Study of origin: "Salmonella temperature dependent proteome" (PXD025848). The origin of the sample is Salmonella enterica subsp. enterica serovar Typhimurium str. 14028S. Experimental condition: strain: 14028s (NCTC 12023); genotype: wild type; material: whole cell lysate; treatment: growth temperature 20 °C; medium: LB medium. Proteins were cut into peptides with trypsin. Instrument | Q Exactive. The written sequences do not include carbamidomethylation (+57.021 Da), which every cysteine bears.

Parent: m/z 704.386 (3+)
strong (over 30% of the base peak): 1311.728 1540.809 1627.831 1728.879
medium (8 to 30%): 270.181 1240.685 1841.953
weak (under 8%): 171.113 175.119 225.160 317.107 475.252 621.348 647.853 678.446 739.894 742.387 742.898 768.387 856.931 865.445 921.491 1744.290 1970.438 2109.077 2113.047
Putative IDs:
#1 IGVLTSGGDAPGMNAAIRGVVR, 90%
Modifications: none; Theoretical neutral mass: 2110.1317 Da; Precursor neutral mass: 2110.136 Da; Residues whose order the peaks leave open: I1-G2, G8-D9, P11-V21
What each peak is:
171.113 b2
175.119 y1
270.181 b3
317.107 internal-SGGD
647.853 y13-NH3²⁺
742.387 y15²⁺
921.491 y19²⁺
1240.685 y12
1311.728 y13
1540.809 y16
1627.831 y17
1728.879 y18
1841.953 y19